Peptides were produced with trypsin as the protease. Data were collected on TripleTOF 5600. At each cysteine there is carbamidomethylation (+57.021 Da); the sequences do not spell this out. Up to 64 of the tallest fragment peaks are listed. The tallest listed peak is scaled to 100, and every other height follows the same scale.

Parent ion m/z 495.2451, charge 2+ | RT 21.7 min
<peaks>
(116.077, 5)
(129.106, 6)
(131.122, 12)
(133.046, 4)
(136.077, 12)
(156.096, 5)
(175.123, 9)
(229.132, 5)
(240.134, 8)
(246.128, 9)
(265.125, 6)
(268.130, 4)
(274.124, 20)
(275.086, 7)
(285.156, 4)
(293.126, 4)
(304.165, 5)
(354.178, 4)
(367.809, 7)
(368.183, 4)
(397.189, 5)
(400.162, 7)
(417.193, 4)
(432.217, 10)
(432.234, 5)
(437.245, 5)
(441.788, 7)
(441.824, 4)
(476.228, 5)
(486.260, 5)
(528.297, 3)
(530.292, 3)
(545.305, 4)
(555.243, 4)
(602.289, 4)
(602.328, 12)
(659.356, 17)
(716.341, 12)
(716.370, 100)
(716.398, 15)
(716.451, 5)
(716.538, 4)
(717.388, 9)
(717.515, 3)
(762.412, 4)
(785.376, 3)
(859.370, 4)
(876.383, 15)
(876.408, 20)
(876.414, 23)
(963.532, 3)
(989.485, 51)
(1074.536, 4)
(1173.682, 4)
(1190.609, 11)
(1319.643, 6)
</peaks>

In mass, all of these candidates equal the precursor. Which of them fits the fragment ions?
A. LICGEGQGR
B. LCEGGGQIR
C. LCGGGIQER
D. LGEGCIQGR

C, i.e. LCGGGIQER.

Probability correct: 0.99
Interpreted peaks: [(175.12, "y1"), (246.13, "a2"), (274.12, "b2"), (285.16, "int GGGI"), (304.17, "y2"), (432.22, "y3"), (545.31, "y4"), (602.33, "y5"), (659.36, "y6"), (716.37, "y7"), (859.37, "y8-NH3"), (876.41, "y8"), (989.49, "p")]